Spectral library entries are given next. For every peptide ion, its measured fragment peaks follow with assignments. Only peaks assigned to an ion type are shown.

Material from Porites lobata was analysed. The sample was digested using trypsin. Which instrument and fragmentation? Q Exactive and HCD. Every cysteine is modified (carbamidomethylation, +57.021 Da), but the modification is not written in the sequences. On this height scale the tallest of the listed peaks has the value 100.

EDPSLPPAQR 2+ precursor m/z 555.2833
84.045   3 [immonium E-H2O]
86.097   22 [immonium L/I]
102.055   3 [a1]
157.097   8 [internal PS-CO]
167.081   16 [internal PS-H2O]
173.128   3 [internal SL-CO]
175.119   7 [y1]
183.149   3 [internal LP-CO]
185.092   17 [internal PS]
201.123   4 [internal SL]
211.144   2 [internal LP]
217.082   3 [a2]
227.066   6 [b2-H2O]
245.077   6 [b2]
280.165   15 [internal PSL-H2O]
284.663   17 [y5++]
298.176   8 [internal PSL]
324.118   2 [b3-H2O]
341.205   1 [y6++]
411.151   10 [b4-H2O]
433.248   19 [y8++]
471.268   9 [y4]
524.234   5 [b5-H2O]
542.246   4 [b5]
551.293   3 [y5-NH3]
568.320   100 [y5]
681.404   6 [y6]
768.435   10 [y7]
865.488   6 [y8]
Confidence in the match: 99%

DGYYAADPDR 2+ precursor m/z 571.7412
136.076   100 [immonium Y]
173.056   2 [b2]
175.119   17 [y1]
207.113   3 [internal YA-CO]
235.108   3 [internal YA]
308.124   3 [a3]
336.119   15 [b3]
370.172   2 [y3-NH3]
387.198   43 [y3]
421.172   1 [internal YAAD]
502.225   4 [y4]
644.300   21 [y6]
807.363   19 [y7]
Confidence in the match: 99%

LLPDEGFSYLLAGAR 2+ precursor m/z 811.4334
120.081   100 [immonium F]
136.076   18 [immonium Y]
175.119   12 [y1]
183.149   6 [internal LP-CO]
185.092   21 [internal PD-CO]
199.180   48 [a2]
211.144   7 [internal LP]
213.087   57 [internal PD]
227.175   15 [b2]
235.108   4 [internal FS]
245.077   7 [internal DE]
302.098   4 [internal DEG]
303.178   21 [y3]
342.130   32 [internal PDE]
374.215   26 [y4]
399.151   15 [internal PDEG]
487.299   20 [y5]
546.220   12 [internal PDEGF]
600.382   24 [y6]
689.345   12 [y13-H2O++]
698.349   81 [y13++]
763.446   22 [y7]
850.478   56 [y8]
997.545   17 [y9]
1054.567   40 [y10]
1183.611   31 [y11]
1298.638   22 [y12]
1395.690   33 [y13]
Confidence in the match: 99%

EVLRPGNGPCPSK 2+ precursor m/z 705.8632
129.102   52 [y1-H2O]
130.086   23 [y1-NH3]
147.113   54 [y1]
185.092   11 [internal PS]
201.123   25 [a2]
211.108   9 [b2-H2O]
216.134   6 [y2-H2O]
229.118   20 [b2]
234.145   16 [y2]
313.187   16 [y3-H2O]
331.197   100 [y3]
480.292   9 [b4-H2O]
498.303   38 [b4]
540.764   7 [b10++]
591.808   8 [y11++]
641.341   12 [y12++]
645.304   10 [y6]
696.856   68 [p-H2O++]
766.421   8 [b7]
823.443   15 [b8]
913.418   34 [y9]
1052.532   22 [a10]
1063.494   6 [b10-NH3]
1069.524   8 [y10]
1080.525   54 [b10]
1264.602   7 [b12]
Confidence in the match: 99%

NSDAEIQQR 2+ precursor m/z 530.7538
84.045   29 [immonium E-H2O]
86.097   27 [immonium L/I]
87.056   51 [a1]
88.040   64 [immonium D]
101.071   32 [immonium Q]
102.055   9 [immonium E]
174.087   64 [a2]
175.071   8 [internal SD-CO]
175.119   100 [y1]
184.071   16 [b2-H2O]
185.055   15 [b2-NH3]
201.087   13 [internal AE]
202.082   87 [b2]
203.066   10 [internal SD]
274.103   10 [internal SDA]
286.151   10 [y2-NH3]
299.098   12 [b3-H2O]
300.082   13 [b3-NH3]
303.177   21 [y2]
317.109   25 [b3]
414.209   12 [y3-NH3]
431.236   53 [y3]
544.320   72 [y4]
673.363   57 [y5]
744.399   70 [y6]
859.426   59 [y7]
946.456   10 [y8]
Confidence in the match: 99%